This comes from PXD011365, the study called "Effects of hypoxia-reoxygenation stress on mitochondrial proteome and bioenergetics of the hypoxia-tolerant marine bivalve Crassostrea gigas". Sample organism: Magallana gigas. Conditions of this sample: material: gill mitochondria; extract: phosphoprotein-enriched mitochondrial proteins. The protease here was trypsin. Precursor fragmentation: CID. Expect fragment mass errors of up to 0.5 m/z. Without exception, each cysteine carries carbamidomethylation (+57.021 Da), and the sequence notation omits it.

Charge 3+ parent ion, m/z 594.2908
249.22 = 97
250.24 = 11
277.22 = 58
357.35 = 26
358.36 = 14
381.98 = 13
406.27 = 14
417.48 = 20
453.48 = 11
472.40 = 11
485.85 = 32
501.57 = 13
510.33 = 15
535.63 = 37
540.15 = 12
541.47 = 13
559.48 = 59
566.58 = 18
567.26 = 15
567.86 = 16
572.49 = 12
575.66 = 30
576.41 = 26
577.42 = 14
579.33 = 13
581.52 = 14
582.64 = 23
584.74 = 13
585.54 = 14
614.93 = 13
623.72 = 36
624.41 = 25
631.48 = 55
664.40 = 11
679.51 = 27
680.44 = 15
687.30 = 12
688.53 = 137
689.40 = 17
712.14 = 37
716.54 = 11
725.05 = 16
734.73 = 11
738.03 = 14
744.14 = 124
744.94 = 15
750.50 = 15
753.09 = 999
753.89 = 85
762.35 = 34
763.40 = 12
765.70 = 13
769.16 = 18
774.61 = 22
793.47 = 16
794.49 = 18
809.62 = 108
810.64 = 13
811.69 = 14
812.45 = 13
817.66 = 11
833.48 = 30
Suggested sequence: YLEEEFHPLGLYDR
How sure: 99%
Elemental formula: C83H117N19O25
Theoretical neutral mass: 1779.8468 Da
Precursor error: +2.1 ppm
Matched intensity: 64%
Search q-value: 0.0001
Neutral mass: 1779.851 Da
Labelled peaks: 833.48: y7; 417.48: y7 2+; 485.85: y8 2+; 559.48: y9 2+; 688.53: y11 2+; 753.09: y12 2+; 809.62: y13 2+; 277.22: b2; 679.51: y11-H2O 2+; 744.14: y12-H2O 2+; 249.22: a2